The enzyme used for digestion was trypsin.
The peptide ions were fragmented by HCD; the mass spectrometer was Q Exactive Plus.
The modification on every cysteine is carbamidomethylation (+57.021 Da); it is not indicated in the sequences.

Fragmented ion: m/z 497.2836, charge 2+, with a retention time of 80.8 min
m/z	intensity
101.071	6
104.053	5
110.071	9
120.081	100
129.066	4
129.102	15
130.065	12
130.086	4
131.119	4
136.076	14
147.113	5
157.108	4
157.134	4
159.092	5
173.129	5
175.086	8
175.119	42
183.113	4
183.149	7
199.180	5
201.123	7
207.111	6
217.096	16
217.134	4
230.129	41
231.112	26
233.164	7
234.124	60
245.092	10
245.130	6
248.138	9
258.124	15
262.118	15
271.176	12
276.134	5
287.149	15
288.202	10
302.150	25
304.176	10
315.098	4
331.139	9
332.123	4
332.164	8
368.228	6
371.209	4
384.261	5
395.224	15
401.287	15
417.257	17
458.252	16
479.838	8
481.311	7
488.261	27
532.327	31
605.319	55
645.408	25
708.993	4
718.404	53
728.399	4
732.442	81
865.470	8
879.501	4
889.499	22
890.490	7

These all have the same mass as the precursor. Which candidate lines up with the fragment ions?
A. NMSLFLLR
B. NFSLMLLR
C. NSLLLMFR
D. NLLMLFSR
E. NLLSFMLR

Select B (NFSLMLLR).

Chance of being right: 0.99
Fragment ions:
imm(F) 120.081
y6 732.442
a2 234.124
y1 175.119
y4 532.327
y5 645.408
b2 262.118
y3 401.287
y2-NH3 271.176
b2-NH3 245.092
y2 288.202
b3-H2O 331.139
SLM internal 332.164
SL internal 201.123
LM internal 245.130
imm(M) 104.053
y3-NH3 384.261
SL-CO internal 173.129
y7 879.501
LM-CO internal 217.134
y1-H2O 157.108
SL-H2O internal 183.113
b3-NH3 332.123